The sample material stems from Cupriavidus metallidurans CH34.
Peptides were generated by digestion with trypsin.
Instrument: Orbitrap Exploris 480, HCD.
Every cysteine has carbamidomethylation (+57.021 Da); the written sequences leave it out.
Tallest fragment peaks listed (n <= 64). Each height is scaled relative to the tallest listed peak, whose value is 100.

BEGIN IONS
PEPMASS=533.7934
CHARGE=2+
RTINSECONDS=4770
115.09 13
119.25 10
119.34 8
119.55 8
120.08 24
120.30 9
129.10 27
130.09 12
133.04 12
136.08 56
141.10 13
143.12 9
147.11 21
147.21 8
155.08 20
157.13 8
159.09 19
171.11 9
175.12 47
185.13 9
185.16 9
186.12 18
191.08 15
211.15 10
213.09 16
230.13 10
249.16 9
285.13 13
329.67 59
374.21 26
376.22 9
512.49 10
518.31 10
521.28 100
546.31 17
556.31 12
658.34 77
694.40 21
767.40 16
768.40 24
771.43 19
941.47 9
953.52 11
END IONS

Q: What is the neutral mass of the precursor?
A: 1065.572 Da, where the mass equals 2 times (m/z − 1.00728).

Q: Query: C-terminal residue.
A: R, arginine.

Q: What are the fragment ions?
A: 521.28 -> y4, 658.34 -> y5, 329.67 -> y5++, 175.12 -> y1, 374.21 -> y3, 120.08 -> imm F, 155.08 -> a2, 771.43 -> y6, 546.31 -> b5, 285.13 -> int. HF, 518.31 -> a5, 185.13 -> int. AL, 157.13 -> int. AL-CO

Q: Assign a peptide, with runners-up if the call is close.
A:
* [Gln->pyro-Glu]-QALLHFAQR	almost certain, 99%

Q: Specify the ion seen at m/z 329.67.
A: At m/z 329.67: y5++, corresponding to the last 5 residues (HFAQR), charge 2+.